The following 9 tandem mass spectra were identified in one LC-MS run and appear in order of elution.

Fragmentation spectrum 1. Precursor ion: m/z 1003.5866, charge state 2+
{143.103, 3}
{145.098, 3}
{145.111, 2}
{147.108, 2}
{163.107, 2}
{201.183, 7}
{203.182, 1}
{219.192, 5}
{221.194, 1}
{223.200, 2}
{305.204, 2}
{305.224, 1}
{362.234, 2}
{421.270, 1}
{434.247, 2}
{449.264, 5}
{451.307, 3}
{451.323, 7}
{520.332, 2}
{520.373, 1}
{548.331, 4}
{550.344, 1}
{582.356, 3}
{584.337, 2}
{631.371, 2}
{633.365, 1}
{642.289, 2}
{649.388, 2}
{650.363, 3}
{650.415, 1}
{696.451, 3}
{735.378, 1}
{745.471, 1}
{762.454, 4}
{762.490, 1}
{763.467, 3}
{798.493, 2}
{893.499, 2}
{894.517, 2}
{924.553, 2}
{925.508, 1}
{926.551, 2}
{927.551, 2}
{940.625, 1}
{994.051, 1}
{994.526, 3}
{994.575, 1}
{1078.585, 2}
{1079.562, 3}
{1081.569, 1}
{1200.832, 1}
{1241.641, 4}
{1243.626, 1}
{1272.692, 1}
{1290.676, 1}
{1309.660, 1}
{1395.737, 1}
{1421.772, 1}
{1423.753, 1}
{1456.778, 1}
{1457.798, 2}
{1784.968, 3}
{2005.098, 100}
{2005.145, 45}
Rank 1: [iTRAQ8plex]-ETAEAFLGK[iTRAQ8plex]K[iTRAQ8plex], 0.90
Backbone bonds with an ion: 5 of 9 | Precursor neutral mass: 2005.159 Da
Fragment assignments:
y1	451.32
y3	940.63
y5	1200.83
b1	434.25
b4	735.38
prec-H2O++	994.58

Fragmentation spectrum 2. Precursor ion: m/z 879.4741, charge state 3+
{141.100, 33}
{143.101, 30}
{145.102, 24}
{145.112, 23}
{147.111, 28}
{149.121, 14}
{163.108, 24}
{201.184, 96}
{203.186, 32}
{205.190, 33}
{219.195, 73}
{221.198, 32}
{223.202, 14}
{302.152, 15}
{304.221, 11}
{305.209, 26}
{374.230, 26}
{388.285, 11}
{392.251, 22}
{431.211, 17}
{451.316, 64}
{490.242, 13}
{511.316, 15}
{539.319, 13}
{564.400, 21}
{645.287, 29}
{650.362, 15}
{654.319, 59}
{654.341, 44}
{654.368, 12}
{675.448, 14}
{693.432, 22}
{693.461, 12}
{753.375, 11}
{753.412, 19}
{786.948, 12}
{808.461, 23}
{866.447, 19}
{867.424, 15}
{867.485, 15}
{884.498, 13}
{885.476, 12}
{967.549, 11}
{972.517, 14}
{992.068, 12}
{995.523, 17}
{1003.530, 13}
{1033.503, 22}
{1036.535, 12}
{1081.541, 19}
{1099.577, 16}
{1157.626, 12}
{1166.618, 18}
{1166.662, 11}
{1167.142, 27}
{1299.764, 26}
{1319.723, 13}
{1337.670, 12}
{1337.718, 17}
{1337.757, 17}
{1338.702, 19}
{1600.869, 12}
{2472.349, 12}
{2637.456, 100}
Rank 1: [iTRAQ8plex]-SFDVNK[iTRAQ8plex]PGFEVDEIK[iTRAQ8plex], 0.99
Backbone bonds with an ion: 11 of 14 | Protein match: protein-synthesizing GTPase (Ahy_A05g025646, A0A445D960) | Precursor neutral mass: 2635.400 Da
Fragment assignments:
y1	451.32
y2	564.40
y3	693.43
y4	808.46
y9	1337.72
y12++	992.07
b1	392.25
b2	539.32
b3	654.34
b4	753.41
b5	867.42
b6	1299.76
b6++	650.36
b9	1600.87
b12++	972.52
y3-H2O	675.45
y7-NH3	1166.62
y9-H2O	1319.72
a2	511.32
internal PGF	302.15
internal PGFEVD	645.29
whole tag	305.21
y9 iso1	1338.70

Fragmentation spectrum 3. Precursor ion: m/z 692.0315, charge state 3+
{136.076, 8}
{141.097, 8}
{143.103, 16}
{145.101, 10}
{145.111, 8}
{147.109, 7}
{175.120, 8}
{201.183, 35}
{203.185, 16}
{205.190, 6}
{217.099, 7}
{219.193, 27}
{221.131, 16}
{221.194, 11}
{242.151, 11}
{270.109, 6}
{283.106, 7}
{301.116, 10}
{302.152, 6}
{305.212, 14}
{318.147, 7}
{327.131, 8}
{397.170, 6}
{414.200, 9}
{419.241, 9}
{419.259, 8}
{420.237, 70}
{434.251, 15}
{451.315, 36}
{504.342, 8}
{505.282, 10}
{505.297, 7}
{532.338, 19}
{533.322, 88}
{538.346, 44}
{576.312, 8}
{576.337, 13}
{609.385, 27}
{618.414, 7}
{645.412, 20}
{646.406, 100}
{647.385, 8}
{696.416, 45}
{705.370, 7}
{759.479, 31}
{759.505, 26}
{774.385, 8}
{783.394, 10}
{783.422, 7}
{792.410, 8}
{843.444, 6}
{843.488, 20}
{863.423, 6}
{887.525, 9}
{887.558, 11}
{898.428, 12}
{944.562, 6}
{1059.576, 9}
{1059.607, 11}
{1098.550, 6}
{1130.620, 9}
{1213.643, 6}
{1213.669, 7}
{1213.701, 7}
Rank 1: [iTRAQ8plex]-EAAESALSLDGTSYLSR, 0.90
Backbone bonds with an ion: 10 of 16 | Precursor neutral mass: 2073.073 Da
Fragment assignments:
y1	175.12
y7	783.39
y8	898.43
y10	1098.55
b1	434.25
b2	505.30
b3	576.34
b4	705.37
b5	792.41
b6	863.42
b5-H2O	774.39
immonium Y	136.08
whole tag	305.21

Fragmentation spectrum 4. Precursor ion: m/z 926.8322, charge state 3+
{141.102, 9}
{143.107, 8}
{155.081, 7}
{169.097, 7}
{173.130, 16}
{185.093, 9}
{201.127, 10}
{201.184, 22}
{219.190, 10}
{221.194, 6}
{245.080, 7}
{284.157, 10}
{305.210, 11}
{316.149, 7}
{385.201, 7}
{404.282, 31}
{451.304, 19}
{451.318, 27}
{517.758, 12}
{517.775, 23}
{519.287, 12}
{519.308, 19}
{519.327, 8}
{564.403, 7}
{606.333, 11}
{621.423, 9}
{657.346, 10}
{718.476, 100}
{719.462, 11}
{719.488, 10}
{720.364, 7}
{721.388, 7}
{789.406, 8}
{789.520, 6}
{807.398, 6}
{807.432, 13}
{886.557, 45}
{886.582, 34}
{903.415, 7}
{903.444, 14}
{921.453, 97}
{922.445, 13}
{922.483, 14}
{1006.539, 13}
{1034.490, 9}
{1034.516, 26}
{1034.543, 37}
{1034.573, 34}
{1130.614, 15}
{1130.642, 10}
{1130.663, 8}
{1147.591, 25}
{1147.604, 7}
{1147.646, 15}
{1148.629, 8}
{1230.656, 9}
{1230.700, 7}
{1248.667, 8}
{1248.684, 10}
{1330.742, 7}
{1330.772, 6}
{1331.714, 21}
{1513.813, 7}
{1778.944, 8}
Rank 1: [iTRAQ8plex]-VDSNSNLLTTVTVDEPAPGLK[iTRAQ8plex], 0.99
Backbone bonds with an ion: 17 of 20 | Protein match: Mitochondrial outer membrane protein porin (Ahy_A03g010952, A0A445DP69) | Precursor neutral mass: 2777.475 Da
Fragment assignments:
y1	451.32
y2	564.40
y3	621.42
y4	718.48
y5	789.52
y6	886.56
y8	1130.64
y10	1330.74
y19++	1130.61
b1	404.28
b2	519.31
b3	606.33
b4	720.36
b5	807.43
b6	921.45
b7	1034.54
b8	1147.65
b9	1248.67
y10-NH3++	657.35
y12-NH3	1513.81
b5-H2O	789.41
b6-H2O	903.44
b9-H2O	1230.66
b10-H2O	1331.71
a7	1006.54
internal PA-CO	141.10
internal PG	155.08
internal PA	169.10
internal TV-CO	173.13
internal TV	201.13
internal DE	245.08
internal TVD	316.15
whole tag	305.21
y4 iso1	719.49
b6 iso1	922.45

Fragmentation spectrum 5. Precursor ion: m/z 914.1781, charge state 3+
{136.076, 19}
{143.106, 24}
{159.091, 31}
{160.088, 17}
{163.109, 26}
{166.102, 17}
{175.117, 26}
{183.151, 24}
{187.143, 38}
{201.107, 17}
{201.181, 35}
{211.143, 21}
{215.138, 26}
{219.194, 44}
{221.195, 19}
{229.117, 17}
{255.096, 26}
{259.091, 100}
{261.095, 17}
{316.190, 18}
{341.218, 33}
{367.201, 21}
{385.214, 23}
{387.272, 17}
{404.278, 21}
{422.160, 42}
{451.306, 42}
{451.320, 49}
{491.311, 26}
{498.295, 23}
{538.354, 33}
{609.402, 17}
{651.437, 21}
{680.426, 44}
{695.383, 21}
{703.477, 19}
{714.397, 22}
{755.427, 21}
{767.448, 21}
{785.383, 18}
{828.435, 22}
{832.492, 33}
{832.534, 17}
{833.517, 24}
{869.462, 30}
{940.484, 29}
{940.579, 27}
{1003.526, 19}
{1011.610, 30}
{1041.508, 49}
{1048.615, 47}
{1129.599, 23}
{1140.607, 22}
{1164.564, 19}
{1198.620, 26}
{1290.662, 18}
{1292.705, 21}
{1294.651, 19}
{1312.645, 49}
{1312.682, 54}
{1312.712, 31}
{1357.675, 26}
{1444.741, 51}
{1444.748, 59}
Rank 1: [iTRAQ8plex]-SVLVEPTSGNTGIGLAFIAASK[iTRAQ8plex], 0.90
Backbone bonds with an ion: 9 of 21 | Precursor neutral mass: 2739.512 Da
Fragment assignments:
y1	451.32
y2	538.35
y3	609.40
y4	680.43
y6	940.58
y7	1011.61
b2	491.31
b4	703.48
b5	832.49

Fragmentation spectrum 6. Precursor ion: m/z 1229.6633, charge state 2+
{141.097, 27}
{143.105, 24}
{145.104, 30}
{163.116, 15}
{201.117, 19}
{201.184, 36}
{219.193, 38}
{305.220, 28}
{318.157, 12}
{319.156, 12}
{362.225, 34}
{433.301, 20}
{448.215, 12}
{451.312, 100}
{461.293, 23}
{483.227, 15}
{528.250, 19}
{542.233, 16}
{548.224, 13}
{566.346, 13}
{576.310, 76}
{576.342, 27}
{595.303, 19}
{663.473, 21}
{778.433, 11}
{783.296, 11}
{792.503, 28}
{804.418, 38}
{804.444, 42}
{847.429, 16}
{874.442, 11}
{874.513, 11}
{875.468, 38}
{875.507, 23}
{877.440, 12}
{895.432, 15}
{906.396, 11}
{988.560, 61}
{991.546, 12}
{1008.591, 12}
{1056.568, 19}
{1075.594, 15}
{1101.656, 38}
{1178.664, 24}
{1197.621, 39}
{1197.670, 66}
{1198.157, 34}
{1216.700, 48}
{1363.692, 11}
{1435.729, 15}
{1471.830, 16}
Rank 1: [iTRAQ8plex]-GVDLDALLDM[Oxidation]STDELVK[iTRAQ8plex], 0.99
Backbone bonds with an ion: 13 of 16 | Precursor neutral mass: 2457.312 Da
Fragment assignments:
y1	451.31
y3	663.47
y4	792.50
y6	1008.59
b1	362.23
b2	461.29
b3	576.34
b5	804.44
b6	875.47
b7	988.56
b8	1101.66
b9	1216.70
b10	1363.69
y6-NH3	991.55
y8-CH4SO	1178.66
a2	433.30
prec-CH4SO++	1197.67
prec-CH4SO++ iso1	1198.16

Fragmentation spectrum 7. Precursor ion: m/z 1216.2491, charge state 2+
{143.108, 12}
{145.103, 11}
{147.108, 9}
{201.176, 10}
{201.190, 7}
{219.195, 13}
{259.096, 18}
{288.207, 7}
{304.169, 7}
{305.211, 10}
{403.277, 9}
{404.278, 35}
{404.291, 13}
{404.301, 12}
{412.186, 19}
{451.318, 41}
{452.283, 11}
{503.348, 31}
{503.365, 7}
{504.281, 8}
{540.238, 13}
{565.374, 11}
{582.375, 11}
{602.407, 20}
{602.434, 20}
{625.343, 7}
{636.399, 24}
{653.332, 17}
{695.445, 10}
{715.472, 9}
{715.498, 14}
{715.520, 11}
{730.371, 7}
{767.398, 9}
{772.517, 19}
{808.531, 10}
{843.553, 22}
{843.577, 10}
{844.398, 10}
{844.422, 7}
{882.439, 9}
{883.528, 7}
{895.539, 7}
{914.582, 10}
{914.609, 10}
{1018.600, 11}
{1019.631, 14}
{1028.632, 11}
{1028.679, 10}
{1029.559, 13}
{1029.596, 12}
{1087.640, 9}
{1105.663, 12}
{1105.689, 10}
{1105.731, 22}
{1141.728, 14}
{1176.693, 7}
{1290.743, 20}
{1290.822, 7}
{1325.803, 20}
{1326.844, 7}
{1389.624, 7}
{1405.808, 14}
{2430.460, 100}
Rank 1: [iTRAQ8plex]-VVVLGAAGGIGQPLSLLMK[iTRAQ8plex], 0.99
Backbone bonds with an ion: 15 of 18 | Precursor neutral mass: 2430.484 Da
Fragment assignments:
y1	451.32
y2	582.38
y3	695.45
y4	808.53
y5	895.54
y7	1105.69
y9	1290.74
b1	404.28
b2	503.35
b3	602.41
b4	715.50
b5	772.52
b6	843.55
b7	914.61
b9	1028.63
b10	1141.73
b12	1326.84
b13-H2O	1405.81
whole tag	305.21
Looks chimeric with: [iTRAQ8plex]-FIAFVSAEAETDNPESELR (2+, m/z 1215.11): y2 288.21, y4 504.28, b3 636.40, y6 730.37, y7 844.42, y12 1389.62

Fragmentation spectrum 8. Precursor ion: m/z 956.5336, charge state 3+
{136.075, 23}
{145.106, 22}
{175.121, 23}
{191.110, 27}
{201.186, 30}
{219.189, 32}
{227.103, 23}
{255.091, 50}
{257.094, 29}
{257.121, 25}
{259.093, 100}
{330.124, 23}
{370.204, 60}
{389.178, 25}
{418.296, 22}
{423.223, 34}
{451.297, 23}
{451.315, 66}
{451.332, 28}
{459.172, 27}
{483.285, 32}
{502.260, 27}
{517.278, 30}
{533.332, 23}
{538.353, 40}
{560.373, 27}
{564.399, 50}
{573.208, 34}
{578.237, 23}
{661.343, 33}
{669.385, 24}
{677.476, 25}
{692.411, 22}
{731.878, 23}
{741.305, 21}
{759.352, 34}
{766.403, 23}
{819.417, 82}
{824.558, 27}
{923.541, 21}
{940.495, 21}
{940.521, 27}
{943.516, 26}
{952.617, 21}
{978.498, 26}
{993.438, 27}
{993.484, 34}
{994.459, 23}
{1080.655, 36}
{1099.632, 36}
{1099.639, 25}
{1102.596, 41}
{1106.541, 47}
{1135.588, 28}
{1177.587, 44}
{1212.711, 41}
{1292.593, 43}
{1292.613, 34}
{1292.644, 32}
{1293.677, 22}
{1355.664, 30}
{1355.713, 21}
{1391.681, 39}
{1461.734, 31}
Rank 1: [iTRAQ8plex]-IAAPGSQLGLPELTLGIIPGFGGTQR, 0.90
Backbone bonds with an ion: 7 of 25 | Protein match: Uncharacterized protein (Ahy_A05g023187, A0A445D2J9) | Precursor neutral mass: 2866.579 Da
Fragment assignments:
y1	175.12
y8	819.42
y11	1102.60
b1	418.30
b3	560.37
b9	1099.64
b10	1212.71

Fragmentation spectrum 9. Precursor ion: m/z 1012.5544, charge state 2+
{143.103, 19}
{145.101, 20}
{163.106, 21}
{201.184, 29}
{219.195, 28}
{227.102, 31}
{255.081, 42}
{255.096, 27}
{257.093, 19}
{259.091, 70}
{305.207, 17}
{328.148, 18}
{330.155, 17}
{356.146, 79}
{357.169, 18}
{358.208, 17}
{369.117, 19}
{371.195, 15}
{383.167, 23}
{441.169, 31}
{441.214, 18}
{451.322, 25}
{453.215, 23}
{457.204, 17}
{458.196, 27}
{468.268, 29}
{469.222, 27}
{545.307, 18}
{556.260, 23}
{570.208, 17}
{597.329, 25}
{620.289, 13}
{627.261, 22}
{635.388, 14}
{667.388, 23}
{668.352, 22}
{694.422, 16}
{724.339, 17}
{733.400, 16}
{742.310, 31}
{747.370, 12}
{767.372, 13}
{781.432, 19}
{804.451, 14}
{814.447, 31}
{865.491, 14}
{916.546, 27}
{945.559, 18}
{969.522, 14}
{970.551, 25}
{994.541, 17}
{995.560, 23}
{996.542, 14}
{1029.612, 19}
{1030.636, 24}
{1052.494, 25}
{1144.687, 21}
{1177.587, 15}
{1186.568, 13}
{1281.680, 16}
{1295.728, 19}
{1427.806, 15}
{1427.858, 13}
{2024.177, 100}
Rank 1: [iTRAQ8plex]-YEALVDISVIEILSR, 0.90
Backbone bonds with an ion: 7 of 14 | Precursor neutral mass: 2023.094 Da
Fragment assignments:
y8	916.55
y9	1029.61
y10	1144.69
y13	1427.86
b1	468.27
b2	597.33
b3	668.35
b4	781.43
b6	995.56
y3-NH3	358.21
prec	2024.18

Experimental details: The sample under study is from Arachis hypogaea. Protease for the digest: trypsin. Analysis was carried out on TripleTOF 5600.